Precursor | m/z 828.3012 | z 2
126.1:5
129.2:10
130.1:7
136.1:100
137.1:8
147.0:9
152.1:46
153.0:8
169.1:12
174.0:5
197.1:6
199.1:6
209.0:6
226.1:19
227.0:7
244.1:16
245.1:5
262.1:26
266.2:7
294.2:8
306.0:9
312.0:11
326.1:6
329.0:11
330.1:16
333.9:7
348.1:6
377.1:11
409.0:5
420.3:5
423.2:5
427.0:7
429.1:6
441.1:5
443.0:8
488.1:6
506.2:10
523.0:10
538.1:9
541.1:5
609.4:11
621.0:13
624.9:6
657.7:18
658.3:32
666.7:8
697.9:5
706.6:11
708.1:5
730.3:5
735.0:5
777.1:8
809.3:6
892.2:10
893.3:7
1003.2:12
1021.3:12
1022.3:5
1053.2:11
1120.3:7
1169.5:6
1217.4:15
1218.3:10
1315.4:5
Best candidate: ENPPVEDS(+79.97)SDEDDK (prob. 80%); or ENPPVEDSS(+79.97)DEDDK (prob. 15%)
Source protein: Dolichyl-diphosphooligosaccharide--protein glycosyltransferase subunit STT3B (Stt3b, Q3TDQ1) | Position in protein: 488-501
Peak labels (first sequence): y1 +K at 147.0, y2 +D at 262.1, y3 +D at 377.1, y4 +E at 506.2, y11 at 1315.4, y11++ at 658.3, y12++ +P at 706.6, b2 +EN at 244.1, y1-H2O at 129.2, y4-H2O at 488.1, y7-H3PO4 at 777.1, y7-H2O++ at 429.1, y8-H3PO4 at 892.2, y9-H3PO4 at 1021.3, y10-H3PO4 at 1120.3, y11-H3PO4 at 1217.4, y11-H3PO4++ at 609.4, b2-H2O at 226.1, y8-H3PO4 M+1 at 893.3, y9-H3PO4 M+1 at 1022.3

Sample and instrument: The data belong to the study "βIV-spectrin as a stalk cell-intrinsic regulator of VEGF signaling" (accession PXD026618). Sample origin: Mus musculus. Sample details: material: endothelial cells; extract: phosphopeptide enrichment, TiO2. Instrument | Orbitrap Fusion Lumos. Expect fragment mass errors of up to 0.5 m/z.